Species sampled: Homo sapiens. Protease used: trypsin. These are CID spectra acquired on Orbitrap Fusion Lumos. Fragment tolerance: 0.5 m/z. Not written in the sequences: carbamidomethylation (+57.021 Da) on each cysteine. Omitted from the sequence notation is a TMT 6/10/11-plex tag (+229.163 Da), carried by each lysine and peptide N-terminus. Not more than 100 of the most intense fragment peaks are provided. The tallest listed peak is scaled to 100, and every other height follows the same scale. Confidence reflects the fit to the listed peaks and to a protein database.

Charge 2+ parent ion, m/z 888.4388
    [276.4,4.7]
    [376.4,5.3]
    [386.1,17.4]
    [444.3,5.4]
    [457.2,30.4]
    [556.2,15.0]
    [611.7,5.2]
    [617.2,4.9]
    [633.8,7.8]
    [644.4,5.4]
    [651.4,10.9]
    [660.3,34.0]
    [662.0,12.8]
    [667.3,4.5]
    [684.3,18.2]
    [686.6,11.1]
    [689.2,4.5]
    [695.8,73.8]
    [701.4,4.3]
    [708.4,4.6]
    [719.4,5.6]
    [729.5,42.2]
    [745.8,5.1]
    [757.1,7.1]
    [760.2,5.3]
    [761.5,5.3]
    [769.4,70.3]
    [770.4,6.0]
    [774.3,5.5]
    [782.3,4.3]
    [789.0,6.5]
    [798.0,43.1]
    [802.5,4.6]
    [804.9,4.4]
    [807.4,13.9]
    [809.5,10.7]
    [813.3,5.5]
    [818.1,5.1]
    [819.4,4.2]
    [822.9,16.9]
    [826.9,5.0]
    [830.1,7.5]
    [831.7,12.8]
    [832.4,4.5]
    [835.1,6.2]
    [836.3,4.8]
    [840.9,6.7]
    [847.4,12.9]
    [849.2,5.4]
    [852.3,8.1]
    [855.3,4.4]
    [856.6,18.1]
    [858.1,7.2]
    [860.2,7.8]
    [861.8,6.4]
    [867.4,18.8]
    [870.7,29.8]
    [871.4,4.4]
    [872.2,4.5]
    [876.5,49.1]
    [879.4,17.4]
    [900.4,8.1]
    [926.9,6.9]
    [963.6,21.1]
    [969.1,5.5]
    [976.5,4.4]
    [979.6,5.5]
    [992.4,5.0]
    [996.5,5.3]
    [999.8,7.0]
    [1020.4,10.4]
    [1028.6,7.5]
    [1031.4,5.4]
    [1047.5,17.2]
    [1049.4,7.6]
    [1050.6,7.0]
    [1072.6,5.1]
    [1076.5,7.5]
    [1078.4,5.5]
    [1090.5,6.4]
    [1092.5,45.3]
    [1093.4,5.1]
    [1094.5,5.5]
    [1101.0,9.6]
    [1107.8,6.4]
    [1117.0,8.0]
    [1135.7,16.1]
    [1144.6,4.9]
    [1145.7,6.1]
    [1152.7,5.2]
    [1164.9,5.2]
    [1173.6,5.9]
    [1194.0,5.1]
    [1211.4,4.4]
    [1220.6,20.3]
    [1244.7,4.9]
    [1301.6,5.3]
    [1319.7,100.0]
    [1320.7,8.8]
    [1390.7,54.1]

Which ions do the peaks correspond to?
386.1: y3 +M(+15.99)GY, 457.2: y4 +A, 556.2: y5 +V, 684.3: y6 +Q, 813.3: y7 +E, 900.4: y8 +S, 1047.5: y9 +F, 444.3: b2 +TL, 729.5: b5 +DGI, 876.5: b6 +F, 963.6: b7 +S, 1092.5: b8 +E, 1220.6: b9 +Q, 1319.7: b10 +V, 1390.7: b11 +A, 667.3: y6-17, 701.4: a5, 879.4: prec-18^2, 1093.4: b8+i, 1320.7: b10+i

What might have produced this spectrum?
TLDGIFSEQVAM(+15.99)GY
How sure: almost certain, 99%

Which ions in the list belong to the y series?
y3, y4, y5, y6, y7, y8 and y9.

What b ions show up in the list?
b2, b5, b6, b7, b8, b9, b10 and b11.

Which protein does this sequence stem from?
Protein RCC2 (RCC2, Q9P258), residues 480 to 493.

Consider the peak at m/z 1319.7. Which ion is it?
What appears at m/z 1319.7 is b10, namely the first 10 residues (TLDGIFSEQV), charge 1+.